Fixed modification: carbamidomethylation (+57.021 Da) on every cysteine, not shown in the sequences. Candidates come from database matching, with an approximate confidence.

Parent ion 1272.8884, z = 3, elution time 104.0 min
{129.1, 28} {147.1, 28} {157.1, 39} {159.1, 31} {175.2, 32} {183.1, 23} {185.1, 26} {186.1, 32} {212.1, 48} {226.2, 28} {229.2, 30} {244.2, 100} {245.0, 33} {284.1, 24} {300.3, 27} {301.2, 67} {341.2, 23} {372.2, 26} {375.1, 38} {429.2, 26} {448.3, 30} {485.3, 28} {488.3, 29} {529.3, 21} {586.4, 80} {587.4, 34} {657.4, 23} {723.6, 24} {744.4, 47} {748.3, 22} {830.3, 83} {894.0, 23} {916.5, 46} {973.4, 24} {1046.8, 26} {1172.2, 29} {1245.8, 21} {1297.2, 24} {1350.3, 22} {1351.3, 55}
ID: AIDGQFDWGQPLFSYNFGDPDSRNDDDSAPNMPK
Certainty: 0.90
Runners-up: none close
Modified residues: none; Monoisotopic mass: 3815.6434 Da; Error: -0.0 ppm; Matched intensity: 45%; Backbone bonds with an ion: 11 of 33; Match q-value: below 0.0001; Organism: Mycolicibacterium smegmatis; Precursor neutral mass: 3815.643 Da; Order not shown by the fragments: A1-I2, G4-Q5, F6-Q10, P11-Y15, N16-D27, P30-N31
Marked peaks:
{129.1, 28}(y1-18) {147.1, 28}(y1) {157.1, 39}(a2) {159.1, 31}(Imm-W) {175.2, 32}(?) {183.1, 23}(?) {185.1, 26}(b2) {186.1, 32}(?) {212.1, 48}(?) {226.2, 28}(y2-18) {229.2, 30}(?) {244.2, 100}(y2) {245.0, 33}(?) {284.1, 24}(?) {300.3, 27}(b3) {301.2, 67}(?) {341.2, 23}(?) {372.2, 26}(?) {375.1, 38}(y3) {429.2, 26}(?) {448.3, 30}(?) {485.3, 28}(b5) {488.3, 29}(?) {529.3, 21}(?) {586.4, 80}(y5) {587.4, 34}(y5 13C) {657.4, 23}(y6) {723.6, 24}(?) {744.4, 47}(y7) {748.3, 22}(?) {830.3, 83}(?) {894.0, 23}(?) {916.5, 46}(?) {973.4, 24}(b9-17) {1046.8, 26}(y19^2) {1172.2, 29}(?) {1245.8, 21}(?) {1297.2, 24}(?) {1350.3, 22}(y24^2) {1351.3, 55}(?)

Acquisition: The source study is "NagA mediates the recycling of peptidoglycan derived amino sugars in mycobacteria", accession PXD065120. The sample analysed here came from Mycolicibacterium smegmatis. Conditions of this sample: material: whole cells; medium: Middlebrook 7H9; time: mid-exponential phase (OD600 0.8); genotype: wild type. Digestion enzyme: trypsin. The data come from Orbitrap Fusion. Low-resolution MS/MS; allow 0.5 m/z on fragment masses.